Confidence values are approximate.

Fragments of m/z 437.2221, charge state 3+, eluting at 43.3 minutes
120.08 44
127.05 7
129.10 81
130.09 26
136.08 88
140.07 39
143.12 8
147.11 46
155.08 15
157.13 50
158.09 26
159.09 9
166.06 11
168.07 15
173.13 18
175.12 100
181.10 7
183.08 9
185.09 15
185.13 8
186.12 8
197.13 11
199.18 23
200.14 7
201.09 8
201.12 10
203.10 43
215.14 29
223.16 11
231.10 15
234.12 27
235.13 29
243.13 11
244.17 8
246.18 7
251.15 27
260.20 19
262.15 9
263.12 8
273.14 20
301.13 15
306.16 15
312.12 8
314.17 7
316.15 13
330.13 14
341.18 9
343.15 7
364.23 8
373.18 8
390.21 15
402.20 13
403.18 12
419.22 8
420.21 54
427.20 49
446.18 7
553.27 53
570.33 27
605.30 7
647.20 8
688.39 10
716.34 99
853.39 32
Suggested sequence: TELLHYYQSR [99%]
Mods: none
Theoretical neutral mass: 1308.6463 Da
Precursor mass error: -1.4 ppm
Bonds covered: 7 of 9
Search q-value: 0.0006
Protein match: Type II DNA modification methyltransferase M.TdeIII (tdeIIIM, Q73P90)
Taxon: Treponema denticola
Measured neutral mass: 1308.644 Da
Fragment ions: {"136.08": "imm. Y", "158.09": "y1-17", "175.12": "y1", "203.10": "a2", "231.10": "b2", "262.15": "y2", "364.23": "internal LLH", "373.18": "y3-17", "390.21": "y3", "427.20": "y6^2", "553.27": "y4", "716.34": "y5", "853.39": "y6"}

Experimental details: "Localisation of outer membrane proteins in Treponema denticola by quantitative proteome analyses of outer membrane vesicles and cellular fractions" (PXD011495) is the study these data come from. Organism of origin: Treponema denticola ATCC 35405. Sample conditions: strain: ATCC 35405. Proteins were subjected to digestion with trypsin. Spectrometer: Q Exactive.